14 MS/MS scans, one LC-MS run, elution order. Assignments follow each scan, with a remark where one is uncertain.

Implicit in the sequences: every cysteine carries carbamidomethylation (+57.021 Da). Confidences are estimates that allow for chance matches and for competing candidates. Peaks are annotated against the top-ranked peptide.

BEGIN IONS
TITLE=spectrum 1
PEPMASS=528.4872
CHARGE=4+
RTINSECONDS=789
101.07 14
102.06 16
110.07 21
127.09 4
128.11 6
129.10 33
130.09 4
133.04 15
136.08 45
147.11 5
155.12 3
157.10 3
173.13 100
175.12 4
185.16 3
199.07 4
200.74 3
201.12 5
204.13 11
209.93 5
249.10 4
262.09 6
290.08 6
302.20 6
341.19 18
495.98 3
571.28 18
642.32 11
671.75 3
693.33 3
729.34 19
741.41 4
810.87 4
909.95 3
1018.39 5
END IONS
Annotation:
m/z 147.11: y1 +K
m/z 204.13: y2 +G
m/z 341.19: y3 +H
m/z 571.28: y5 +TE
m/z 642.32: y6 +A
m/z 810.87: y14²⁺
m/z 201.12: b2 +TV
m/z 129.10: y1-H2O
m/z 130.09: y1-NH3
m/z 173.13: a2
m/z 262.09: internal CE-CO
m/z 290.08: internal CE
m/z 101.07: imm Q
m/z 102.06: imm E
m/z 110.07: imm H
m/z 133.04: imm C(cam)
m/z 136.08: imm Y
Best candidate: TVCEEERQEGYSATEHGK at M+1 - very likely, 90%
Modifications: only the fixed ones | Explained intensity: 80% | Protein's organism: Phaeodactylum tricornutum

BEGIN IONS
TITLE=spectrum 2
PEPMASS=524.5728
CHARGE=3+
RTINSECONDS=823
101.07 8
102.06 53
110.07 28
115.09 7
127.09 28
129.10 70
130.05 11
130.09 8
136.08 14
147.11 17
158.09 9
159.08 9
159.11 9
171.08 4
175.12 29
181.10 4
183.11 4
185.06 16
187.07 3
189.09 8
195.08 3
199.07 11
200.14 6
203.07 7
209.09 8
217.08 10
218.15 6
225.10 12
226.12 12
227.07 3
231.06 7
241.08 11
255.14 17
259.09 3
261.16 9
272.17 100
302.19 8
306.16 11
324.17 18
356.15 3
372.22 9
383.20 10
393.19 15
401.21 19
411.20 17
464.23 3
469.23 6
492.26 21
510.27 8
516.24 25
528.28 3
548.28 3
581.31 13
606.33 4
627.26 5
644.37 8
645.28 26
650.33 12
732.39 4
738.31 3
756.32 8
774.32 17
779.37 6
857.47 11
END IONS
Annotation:
m/z 175.12: y1 +R
m/z 272.17: y2 +P
m/z 401.21: y3 +E
m/z 516.24: y4 +D
m/z 645.28: y5 +E
m/z 774.32: y6 +E
m/z 324.17: b3 +SVH
m/z 411.20: b4 +S
m/z 510.27: b5 +V
m/z 581.31: b6 +A
m/z 158.09: y1-NH3
m/z 255.14: y2-NH3
m/z 383.20: y3-H2O
m/z 756.32: y6-H2O
m/z 306.16: b3-H2O
m/z 393.19: b4-H2O
m/z 492.26: b5-H2O
m/z 650.33: b7-H2O
m/z 779.37: b8-H2O
m/z 159.11: a2
m/z 159.08: internal AS
m/z 189.09: internal SE-CO
m/z 199.07: internal SE-H2O
m/z 217.08: internal SE
m/z 225.10: internal HS
m/z 241.08: internal EE-H2O
m/z 259.09: internal EE
m/z 102.06: imm E
m/z 110.07: imm H
Best candidate: SVHSVASEEEDEPR at M+1 - near certain, 99%
Modifications: none | Explained intensity: 62% | Protein's organism: Phaeodactylum tricornutum

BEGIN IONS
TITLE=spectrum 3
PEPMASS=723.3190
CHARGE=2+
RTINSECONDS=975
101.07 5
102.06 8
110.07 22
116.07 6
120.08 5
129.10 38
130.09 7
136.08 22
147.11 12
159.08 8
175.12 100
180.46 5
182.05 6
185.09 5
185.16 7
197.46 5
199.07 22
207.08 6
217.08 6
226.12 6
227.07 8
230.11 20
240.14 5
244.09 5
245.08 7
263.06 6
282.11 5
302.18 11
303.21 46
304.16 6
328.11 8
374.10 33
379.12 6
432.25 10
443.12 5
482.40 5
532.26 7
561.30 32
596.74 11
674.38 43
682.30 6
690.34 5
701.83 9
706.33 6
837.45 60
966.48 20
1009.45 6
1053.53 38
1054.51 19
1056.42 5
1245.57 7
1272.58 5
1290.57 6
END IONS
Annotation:
m/z 175.12: y1 +R
m/z 303.21: y2 +K
m/z 432.25: y3 +E
m/z 561.30: y4 +E
m/z 674.38: y5 +L
m/z 837.45: y6 +Y
m/z 966.48: y7 +E
m/z 1053.53: y8 +S
m/z 245.08: b2 +ED
m/z 227.07: b2-H2O
m/z 328.11: b3-CH4SO
m/z 374.10: b3-H2O
m/z 102.06: a1
m/z 217.08: a2
m/z 136.08: imm Y
Best candidate: EDM(+15.99)SEYLEEKR at M+1 - near certain, 99%
Modifications: oxidation on M3 | Explained intensity: 57% | Protein's organism: Phaeodactylum tricornutum

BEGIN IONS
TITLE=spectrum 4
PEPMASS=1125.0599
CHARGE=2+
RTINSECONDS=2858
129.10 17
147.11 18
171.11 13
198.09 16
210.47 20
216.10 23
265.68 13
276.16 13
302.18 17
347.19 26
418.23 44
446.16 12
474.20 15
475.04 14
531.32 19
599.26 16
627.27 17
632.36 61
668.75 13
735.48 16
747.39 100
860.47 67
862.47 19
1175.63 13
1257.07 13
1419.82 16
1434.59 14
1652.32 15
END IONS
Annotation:
m/z 147.11: y1 +K
m/z 276.16: y2 +E
m/z 347.19: y3 +A
m/z 418.23: y4 +A
m/z 531.32: y5 +I
m/z 632.36: y6 +T
m/z 747.39: y7 +N(+0.98)
m/z 860.47: y8 +L
m/z 171.11: b2 +AV
m/z 129.10: y1-H2O
m/z 627.27: b7-NH3
m/z 198.09: internal SQ-H2O
m/z 216.10: internal SQ
Best candidate: AVGSSQNPSM(+15.99)VNTVLN(+0.98)TIAAEK at M+1 - very likely, 90%
Modifications: oxidation on M10 and deamidation on N16 | Explained intensity: 66% | Protein's organism: Phaeodactylum tricornutum

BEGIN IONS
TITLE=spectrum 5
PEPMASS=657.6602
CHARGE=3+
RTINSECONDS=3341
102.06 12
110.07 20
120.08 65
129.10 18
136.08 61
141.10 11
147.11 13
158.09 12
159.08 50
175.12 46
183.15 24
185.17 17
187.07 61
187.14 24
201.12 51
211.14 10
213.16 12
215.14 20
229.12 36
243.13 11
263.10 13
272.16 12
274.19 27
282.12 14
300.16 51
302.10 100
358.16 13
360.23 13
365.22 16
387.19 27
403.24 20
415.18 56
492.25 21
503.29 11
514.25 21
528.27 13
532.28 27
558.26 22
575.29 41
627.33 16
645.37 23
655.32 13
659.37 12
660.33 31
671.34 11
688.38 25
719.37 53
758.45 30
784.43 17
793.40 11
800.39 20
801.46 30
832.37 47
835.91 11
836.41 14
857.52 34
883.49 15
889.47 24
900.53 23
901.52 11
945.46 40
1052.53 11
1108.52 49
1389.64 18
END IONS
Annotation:
m/z 175.12: y1 +R
m/z 274.19: y2 +V
m/z 660.33: y5 +QEE
m/z 832.37: y7 +GD
m/z 945.46: y8 +L
m/z 1108.52: y9 +Y
m/z 1389.64: y12 +SGH
m/z 800.39: y14²⁺ +PL
m/z 835.91: y15²⁺ +A
m/z 187.07: b2 +DA
m/z 300.16: b3 +I
m/z 158.09: y1-NH3
m/z 159.08: a2
m/z 272.16: a3
m/z 282.12: internal SGH
m/z 492.25: internal PLSGH
m/z 655.32: internal PLSGHY
m/z 102.06: imm E
m/z 110.07: imm H
m/z 136.08: imm Y
m/z 836.41: y15²⁺ isotope
Best candidate: DAIAPLSGHYLGDQEEVR at M+1 - near certain, 99%
Modifications: none | Explained intensity: 37% | Protein's organism: Phaeodactylum tricornutum

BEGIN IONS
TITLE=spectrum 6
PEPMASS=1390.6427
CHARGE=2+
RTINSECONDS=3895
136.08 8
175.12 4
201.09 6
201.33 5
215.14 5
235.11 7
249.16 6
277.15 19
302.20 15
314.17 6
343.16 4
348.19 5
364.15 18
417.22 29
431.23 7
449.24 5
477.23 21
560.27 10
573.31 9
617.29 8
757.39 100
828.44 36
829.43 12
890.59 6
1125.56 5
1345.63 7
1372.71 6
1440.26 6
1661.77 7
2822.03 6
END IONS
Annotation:
m/z 175.12: y1 +R
m/z 417.22: y4 +GGQ
m/z 573.31: y6 +GV
m/z 757.39: y8 +PS
m/z 828.44: y9 +A
m/z 277.15: b2 +IY
m/z 348.19: b3 +A
m/z 477.23: b4 +E
m/z 1125.56: y12-CH4SO
m/z 249.16: a2
m/z 201.09: internal AE
m/z 235.11: internal YA
m/z 314.17: internal AEL
m/z 364.15: internal YAE
m/z 136.08: imm Y
Best candidate: IYAELTGYAANSDGYDM(+15.99)VAPSGVGGQR at M+2 - very likely, 90%
Modifications: oxidation on M17 | Explained intensity: 72% | Protein's organism: Phaeodactylum tricornutum

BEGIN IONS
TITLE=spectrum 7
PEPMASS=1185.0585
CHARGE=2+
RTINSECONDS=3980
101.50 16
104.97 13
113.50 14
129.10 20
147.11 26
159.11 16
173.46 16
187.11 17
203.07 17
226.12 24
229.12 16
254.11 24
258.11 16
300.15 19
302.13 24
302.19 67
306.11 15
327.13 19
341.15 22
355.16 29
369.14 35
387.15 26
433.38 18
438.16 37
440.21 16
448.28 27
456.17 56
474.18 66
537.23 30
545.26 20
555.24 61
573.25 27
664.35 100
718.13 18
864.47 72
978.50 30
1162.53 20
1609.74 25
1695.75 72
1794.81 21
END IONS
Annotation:
m/z 147.11: y1 +K
m/z 448.28: y4 +STL
m/z 664.35: y6 +SE
m/z 864.47: y8 +SL
m/z 978.50: y9 +N
m/z 1695.75: y16
m/z 387.15: b4
m/z 474.18: b5 +S
m/z 573.25: b6 +V
m/z 129.10: y1-H2O
m/z 254.11: b3-H2O
m/z 369.14: b4-H2O
m/z 456.17: b5-H2O
m/z 555.24: b6-H2O
m/z 545.26: a6
m/z 159.11: internal SV-CO
m/z 187.11: internal SV
m/z 203.07: internal DS
m/z 258.11: internal AAD
m/z 302.13: internal DSV
Best candidate: EAADSVVSGGSENWNSLSESTLK at M+2 - very likely, 90%
Modifications: none | Explained intensity: 62% | Protein's organism: Phaeodactylum tricornutum

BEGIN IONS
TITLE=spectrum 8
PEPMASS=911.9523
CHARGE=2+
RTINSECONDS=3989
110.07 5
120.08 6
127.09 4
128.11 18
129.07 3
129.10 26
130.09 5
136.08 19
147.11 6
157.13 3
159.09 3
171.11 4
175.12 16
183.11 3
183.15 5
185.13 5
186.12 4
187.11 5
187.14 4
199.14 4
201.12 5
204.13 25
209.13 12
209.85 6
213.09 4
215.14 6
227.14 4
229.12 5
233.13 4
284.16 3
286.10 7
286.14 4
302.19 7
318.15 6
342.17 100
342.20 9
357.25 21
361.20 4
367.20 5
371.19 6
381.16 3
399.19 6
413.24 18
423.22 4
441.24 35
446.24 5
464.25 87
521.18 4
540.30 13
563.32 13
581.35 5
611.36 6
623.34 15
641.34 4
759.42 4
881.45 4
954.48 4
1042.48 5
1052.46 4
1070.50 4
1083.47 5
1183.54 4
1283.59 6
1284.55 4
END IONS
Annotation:
m/z 147.11: y1 +K
m/z 204.13: y2 +G
m/z 367.20: y3 +Y
m/z 464.25: y4 +P
m/z 563.32: y5 +V
m/z 1083.47: y10
m/z 1283.59: y12 +TV
m/z 227.14: b2 +(+42.01)-LA
m/z 342.17: b3 +D
m/z 441.24: b4 +V
m/z 540.30: b5 +V
m/z 129.10: y1-H2O
m/z 130.09: y1-NH3
m/z 186.12: y2-H2O
m/z 187.11: y2-NH3
m/z 446.24: y4-H2O
m/z 209.13: b2-H2O
m/z 423.22: b4-H2O
m/z 623.34: b6-H2O
m/z 128.11: a1
m/z 199.14: a2
m/z 413.24: a4
m/z 183.11: internal VT-H2O
m/z 201.12: internal VT
m/z 286.14: internal ADV
m/z 318.15: internal PYG
m/z 136.08: imm Y
Best candidate: (+42.01)-LADVVTVTSCGDVPYGK - very likely, 90%
Modifications: acetylation on the N-terminus | Precursor error: +4.5 ppm | Explained intensity: 69% | Protein's organism: Phaeodactylum tricornutum

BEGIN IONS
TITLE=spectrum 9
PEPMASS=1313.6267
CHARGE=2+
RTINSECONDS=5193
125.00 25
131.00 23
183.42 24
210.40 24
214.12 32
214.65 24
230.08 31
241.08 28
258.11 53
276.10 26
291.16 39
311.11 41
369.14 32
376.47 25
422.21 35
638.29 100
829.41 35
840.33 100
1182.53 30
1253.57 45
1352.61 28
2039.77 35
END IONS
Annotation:
m/z 291.16: y3 +GSK
m/z 422.21: y4 +M
m/z 638.29: y6 +TD
m/z 840.33: y8 +SD
m/z 1182.53: y11 +TQL
m/z 1253.57: y12 +A
m/z 214.12: b2 +VN
m/z 258.11: internal EQ
m/z 276.10: internal MGS
Best candidate: VNAEEQEIGGVFVATQLSDTDMGSK at M+1 - very likely, 90%
Modifications: none | Explained intensity: 55%

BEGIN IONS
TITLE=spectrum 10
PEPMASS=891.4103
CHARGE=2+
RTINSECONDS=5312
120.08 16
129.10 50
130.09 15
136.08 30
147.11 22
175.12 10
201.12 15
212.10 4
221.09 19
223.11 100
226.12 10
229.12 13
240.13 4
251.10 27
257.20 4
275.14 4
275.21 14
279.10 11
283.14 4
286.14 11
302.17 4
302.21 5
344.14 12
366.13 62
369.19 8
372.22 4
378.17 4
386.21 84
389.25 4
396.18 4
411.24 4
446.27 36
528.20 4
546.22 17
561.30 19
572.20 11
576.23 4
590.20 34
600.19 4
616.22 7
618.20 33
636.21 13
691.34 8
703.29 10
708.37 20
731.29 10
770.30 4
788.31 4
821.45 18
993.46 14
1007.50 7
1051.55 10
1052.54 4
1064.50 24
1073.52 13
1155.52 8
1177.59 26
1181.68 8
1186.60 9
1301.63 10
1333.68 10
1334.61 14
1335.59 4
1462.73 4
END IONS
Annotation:
m/z 147.11: y1 +K
m/z 275.21: y2 +K
m/z 389.25: y3 +N
m/z 446.27: y4 +G
m/z 561.30: y5 +D
m/z 708.37: y6 +F
m/z 821.45: y7 +I
m/z 411.24: y7²⁺
m/z 1051.55: y9 +TE
m/z 251.10: b2 +SY
m/z 366.13: b3 +D
m/z 618.20: b5 +LD(+23.96)
m/z 731.29: b6 +I
m/z 129.10: y1-H2O
m/z 130.09: y1-NH3
m/z 257.20: y2-H2O
m/z 372.22: y3-NH3
m/z 691.34: y6-NH3
m/z 600.19: b5-H2O
m/z 223.11: a2
m/z 590.20: a5
m/z 703.29: a6
m/z 201.12: internal DL-CO
m/z 229.12: internal DL
m/z 279.10: internal YD
m/z 120.08: imm F
m/z 136.08: imm Y
Best candidate: SYDLDITEIFDGNKK, carrying an aluminium ion in place of three protons (+23.958 Da) at an undetermined site - very likely, 90%

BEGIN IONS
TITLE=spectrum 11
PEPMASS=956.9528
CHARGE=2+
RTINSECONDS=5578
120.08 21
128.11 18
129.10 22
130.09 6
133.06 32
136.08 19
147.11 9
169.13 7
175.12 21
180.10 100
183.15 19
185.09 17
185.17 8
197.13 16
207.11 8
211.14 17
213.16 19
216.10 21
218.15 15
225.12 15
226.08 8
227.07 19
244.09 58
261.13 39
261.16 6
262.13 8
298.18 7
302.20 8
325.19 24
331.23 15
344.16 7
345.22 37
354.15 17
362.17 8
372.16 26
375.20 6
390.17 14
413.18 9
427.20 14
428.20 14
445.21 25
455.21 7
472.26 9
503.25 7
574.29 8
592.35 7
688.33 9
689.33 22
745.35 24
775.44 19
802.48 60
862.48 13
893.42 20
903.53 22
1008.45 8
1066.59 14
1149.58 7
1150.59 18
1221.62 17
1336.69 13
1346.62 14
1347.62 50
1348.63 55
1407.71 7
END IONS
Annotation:
m/z 147.11: y1 +K
m/z 218.15: y2 +A
m/z 331.23: y3 +L
m/z 592.35: y5 +NF
m/z 802.48: y7 +PL
m/z 903.53: y8 +T
m/z 1066.59: y9 +Y
m/z 244.09: b2 +DQ
m/z 129.10: y1-H2O
m/z 130.09: y1-NH3
m/z 226.08: b2-H2O
m/z 227.07: b2-NH3
m/z 216.10: a2
m/z 325.19: internal PLN
m/z 344.16: internal YTP-H2O
m/z 362.17: internal YTP
m/z 375.20: internal LNF
m/z 472.26: internal PLNF
m/z 120.08: imm F
m/z 136.08: imm Y
Best candidate: DQNTEEEYTPLNFLAK at M+1 - very likely, 95%
Modifications: none | Explained intensity: 31% | Protein's organism: Phaeodactylum tricornutum

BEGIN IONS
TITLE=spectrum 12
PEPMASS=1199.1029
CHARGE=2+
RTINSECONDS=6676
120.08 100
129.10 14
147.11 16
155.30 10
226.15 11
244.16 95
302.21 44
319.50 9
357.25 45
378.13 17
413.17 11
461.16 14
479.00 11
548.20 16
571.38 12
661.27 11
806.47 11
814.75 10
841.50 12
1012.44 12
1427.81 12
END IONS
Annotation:
m/z 147.11: y1 +K
m/z 244.16: y2 +P
m/z 357.25: y3 +L
m/z 571.38: y5 +TI
m/z 378.13: b3 +DDF
m/z 129.10: y1-H2O
m/z 226.15: y2-H2O
m/z 461.16: b4-H2O
m/z 548.20: b5-H2O
m/z 120.08: imm F
Best candidate: DDFTSLGSFGSVDQVAAQTILPK at M+1 - very likely, 90%
Modifications: none | Explained intensity: 69% | Protein's organism: Phaeodactylum tricornutum

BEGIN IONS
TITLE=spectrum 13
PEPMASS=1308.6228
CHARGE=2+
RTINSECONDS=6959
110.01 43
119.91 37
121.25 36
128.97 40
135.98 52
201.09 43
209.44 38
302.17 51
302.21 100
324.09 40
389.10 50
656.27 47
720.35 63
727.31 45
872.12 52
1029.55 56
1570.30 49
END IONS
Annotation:
m/z 720.35: y8
m/z 201.09: b2 +AE
m/z 1029.55: y11-CH4SO
Best candidate: AEASDVATAIYDGADAIM(+15.99)LSAESAAGK at M+2 - toss-up, 50%; something else - toss-up, 50%

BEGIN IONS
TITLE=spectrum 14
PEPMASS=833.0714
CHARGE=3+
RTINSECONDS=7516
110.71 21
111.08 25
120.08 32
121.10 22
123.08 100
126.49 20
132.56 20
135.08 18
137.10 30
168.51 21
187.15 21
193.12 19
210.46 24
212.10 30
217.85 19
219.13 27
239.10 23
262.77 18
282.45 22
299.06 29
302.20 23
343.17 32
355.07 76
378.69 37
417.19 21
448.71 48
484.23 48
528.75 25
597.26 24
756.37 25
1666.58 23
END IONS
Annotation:
m/z 219.13: y2 +SL
m/z 343.17: b6²⁺
m/z 756.37: b7 +A
m/z 378.69: b7²⁺
m/z 597.26: b5-NH3
m/z 448.71: b9-H2O²⁺
m/z 484.23: b10-H2O²⁺
m/z 120.08: imm F
Best candidate: QK(+43.01)DQAAAASAAADTISTLDAFTSSL - long shot, 30%; (+43.01)-QKDQAAAASAAADTISTLDAFTSSL - long shot, 5%; something else - likely, 65%
Localization is not certain.

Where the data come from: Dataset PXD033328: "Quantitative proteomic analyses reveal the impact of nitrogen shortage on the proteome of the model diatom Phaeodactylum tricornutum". This sample is of Phaeodactylum tricornutum origin. The study provides a reference proteome of the model diatom Phaeodactylum tricornutum under nitrogen shortage. Cells were grown for 7 days in triplicate flasks in nitrogen-rich (10N10P) or nitrate-free (00N10P) artificial seawater medium, and proteomes were compared by label-free quantitative proteomics. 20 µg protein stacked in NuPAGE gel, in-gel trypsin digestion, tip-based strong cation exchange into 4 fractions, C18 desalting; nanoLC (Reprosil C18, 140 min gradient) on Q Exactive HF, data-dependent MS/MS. Digest: trypsin. Instrument = Q Exactive HF; fragmentation = HCD.